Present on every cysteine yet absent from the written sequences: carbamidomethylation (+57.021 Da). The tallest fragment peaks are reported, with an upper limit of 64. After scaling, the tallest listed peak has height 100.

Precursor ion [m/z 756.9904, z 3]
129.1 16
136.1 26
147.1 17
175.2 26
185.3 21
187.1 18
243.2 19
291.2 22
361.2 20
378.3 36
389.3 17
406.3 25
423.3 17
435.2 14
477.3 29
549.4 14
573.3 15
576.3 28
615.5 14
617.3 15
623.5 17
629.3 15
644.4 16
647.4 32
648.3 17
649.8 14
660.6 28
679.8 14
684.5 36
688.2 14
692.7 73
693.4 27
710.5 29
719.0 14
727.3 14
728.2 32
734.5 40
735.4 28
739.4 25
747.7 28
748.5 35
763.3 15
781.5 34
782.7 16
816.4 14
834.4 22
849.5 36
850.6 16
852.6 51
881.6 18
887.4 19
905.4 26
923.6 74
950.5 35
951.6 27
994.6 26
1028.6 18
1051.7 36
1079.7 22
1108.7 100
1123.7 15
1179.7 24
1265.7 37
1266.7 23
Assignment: DSSDSGDVAAVGEETDSAVADGSK [99%]
PTMs: none
Formula: C88H141N25O45
Theoretical neutral mass: 2267.9513 Da
Share of listed intensity explained: 40%
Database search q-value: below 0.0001
From protein: Aspartic protease 3 (ASP3, Q6J6C2)
Protein's organism: Toxoplasma gondii
Order taken from the database: D1-G6, D7-V8, G12-E13, G22-S23
Peak identities: 147.1: y1+; 175.2: a2+; 291.2: y3+; 389.3: y4-NH3+; 406.3: y4+; 477.3: y5+; 549.4: b6+; 576.3: y6+; 647.4: y7+; 648.3: y7+ 13C; 660.6: b14++; 734.5: y8+; 763.3: b8+; 816.4: b9-H2O+; 834.4: b9+; 849.5: y9+; 850.6: y9+ 13C; 887.4: b10-H2O+; 905.4: b10+; 923.6: b20-H2O++; 950.5: y10+; 951.6: y10+ 13C; 1079.7: y11+; 1265.7: y13+; 1266.7: y13+ 13C

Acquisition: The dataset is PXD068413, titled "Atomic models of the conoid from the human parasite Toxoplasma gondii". Taxon: Toxoplasma gondii. Cleaved with trypsin. The data come from Orbitrap Eclipse. Fragments were measured at unit resolution, so match them within 0.5 m/z.